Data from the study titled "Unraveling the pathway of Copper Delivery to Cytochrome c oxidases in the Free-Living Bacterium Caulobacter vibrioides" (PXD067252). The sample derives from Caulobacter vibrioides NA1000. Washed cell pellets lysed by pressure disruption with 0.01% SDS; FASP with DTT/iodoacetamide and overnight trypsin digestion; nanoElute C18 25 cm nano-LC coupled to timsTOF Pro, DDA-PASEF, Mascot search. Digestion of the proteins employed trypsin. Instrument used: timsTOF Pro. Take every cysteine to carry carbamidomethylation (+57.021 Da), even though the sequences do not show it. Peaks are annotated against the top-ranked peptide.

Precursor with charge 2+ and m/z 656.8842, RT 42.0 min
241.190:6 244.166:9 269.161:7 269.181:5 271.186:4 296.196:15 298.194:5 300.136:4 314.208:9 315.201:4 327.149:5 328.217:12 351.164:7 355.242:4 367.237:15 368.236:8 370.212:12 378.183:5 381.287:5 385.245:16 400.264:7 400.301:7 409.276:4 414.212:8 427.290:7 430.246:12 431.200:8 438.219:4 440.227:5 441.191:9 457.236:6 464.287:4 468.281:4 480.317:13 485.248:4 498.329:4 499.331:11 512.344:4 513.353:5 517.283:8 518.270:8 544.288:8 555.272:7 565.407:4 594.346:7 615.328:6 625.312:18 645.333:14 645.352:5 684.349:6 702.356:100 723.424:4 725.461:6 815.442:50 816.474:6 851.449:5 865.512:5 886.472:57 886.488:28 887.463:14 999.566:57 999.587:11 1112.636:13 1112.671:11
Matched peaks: 244.166 y2, 296.196 b3-H2O, 314.208 b3, 409.276 b4-H2O, 427.290 b4, 430.246 y3, 480.317 b5-H2O, 498.329 b5, 517.283 y4, 645.333 y6, 684.349 y7-H2O, 702.356 y7, 725.461 b8, 815.442 y8, 865.512 b10-H2O, 886.472 y9, 999.566 y10, 1112.636 y11
Matches:
1) VTILALGGASWPK, probability 0.99
PTMs: none
Chemical formula: C62H101N15O16
Theoretical neutral mass: 1311.7551 Da
Mass error: -0.9 ppm
Intensity explained: 53%
Bonds covered: 10 of 12
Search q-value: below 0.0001
Protein: NAD(FAD)-utilizing dehydrogenase (CCNA_00674, A0A0H3C4C5)
Protein positions: 173-185
Observed mass: 1311.754 Da
Residues the ladder does not order: V1-T2, P12-K13